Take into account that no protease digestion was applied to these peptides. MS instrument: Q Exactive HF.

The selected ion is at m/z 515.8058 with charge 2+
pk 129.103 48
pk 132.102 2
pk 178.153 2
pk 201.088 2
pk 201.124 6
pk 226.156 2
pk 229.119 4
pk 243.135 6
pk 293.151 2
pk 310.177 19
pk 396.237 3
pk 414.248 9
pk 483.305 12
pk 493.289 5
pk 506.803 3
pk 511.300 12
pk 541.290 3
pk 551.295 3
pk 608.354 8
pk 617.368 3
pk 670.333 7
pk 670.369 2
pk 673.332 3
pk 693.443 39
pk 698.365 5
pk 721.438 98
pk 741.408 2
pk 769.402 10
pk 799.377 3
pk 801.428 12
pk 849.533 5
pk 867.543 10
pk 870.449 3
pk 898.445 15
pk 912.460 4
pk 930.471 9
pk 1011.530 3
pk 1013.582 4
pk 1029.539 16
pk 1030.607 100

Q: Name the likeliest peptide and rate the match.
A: RVASPPIKY, confident, 99%

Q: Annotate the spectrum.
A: y2 (310.177), y5 (617.368), b4 (414.248), b5 (511.300), b6 (608.354), b7 (721.438), b8 (849.533), y2-NH3 (293.151), b4-H2O (396.237), b5-H2O (493.289), a5 (483.305), a7 (693.443), prec-H2O(2+) (506.803), prec (1030.607)
Probable second peptide in the scan: VEKGHFAEL, charge 2, m/z 515.27; its peaks: y1 (132.102), b2 (229.119), b5 (551.295), y6 (673.332), b6 (698.365), b7 (769.402), y7 (801.428), b8 (898.445), y8 (930.471)